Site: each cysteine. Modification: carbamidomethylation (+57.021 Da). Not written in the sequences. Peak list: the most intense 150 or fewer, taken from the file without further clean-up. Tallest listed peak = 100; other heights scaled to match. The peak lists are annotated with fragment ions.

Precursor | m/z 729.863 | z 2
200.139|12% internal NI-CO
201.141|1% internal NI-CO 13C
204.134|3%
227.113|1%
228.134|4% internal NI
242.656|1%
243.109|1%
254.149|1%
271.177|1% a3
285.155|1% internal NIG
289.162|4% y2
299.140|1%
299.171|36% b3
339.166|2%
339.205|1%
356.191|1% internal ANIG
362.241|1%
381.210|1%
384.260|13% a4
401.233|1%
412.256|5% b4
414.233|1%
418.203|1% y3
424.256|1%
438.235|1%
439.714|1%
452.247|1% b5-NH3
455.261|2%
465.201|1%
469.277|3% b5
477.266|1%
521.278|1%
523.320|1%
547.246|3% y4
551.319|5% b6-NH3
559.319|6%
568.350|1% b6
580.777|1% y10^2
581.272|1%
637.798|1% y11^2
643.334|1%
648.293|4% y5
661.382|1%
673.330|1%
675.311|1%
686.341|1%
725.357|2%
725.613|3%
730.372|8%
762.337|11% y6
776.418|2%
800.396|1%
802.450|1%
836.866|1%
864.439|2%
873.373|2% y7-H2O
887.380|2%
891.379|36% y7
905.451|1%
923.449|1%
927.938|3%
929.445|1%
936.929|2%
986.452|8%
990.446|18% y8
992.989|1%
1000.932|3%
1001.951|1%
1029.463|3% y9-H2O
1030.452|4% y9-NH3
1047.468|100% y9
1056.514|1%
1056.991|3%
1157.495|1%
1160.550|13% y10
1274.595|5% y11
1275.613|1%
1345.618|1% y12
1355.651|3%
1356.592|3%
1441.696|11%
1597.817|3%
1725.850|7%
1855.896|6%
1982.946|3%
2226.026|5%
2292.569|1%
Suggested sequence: LANIGVENTEENR
Reliability: very high
Calculated mass: 1457.7110 Da; Intensity explained: 70%; Backbone bonds with an ion: 11 of 12; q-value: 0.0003; Source protein: Fructose-bisphosphate aldolase (NEMVEDRAFT_v1g244812, A7SF13); Precursor neutral mass: 1457.711 Da

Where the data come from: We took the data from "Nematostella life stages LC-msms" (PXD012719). The sample originates from Nematostella vectensis. The sample was digested using trypsin. Measurements were performed with Q Exactive as the instrument. Fragment m/z values are singly charged equivalents where a charge could be assigned, and as recorded otherwise.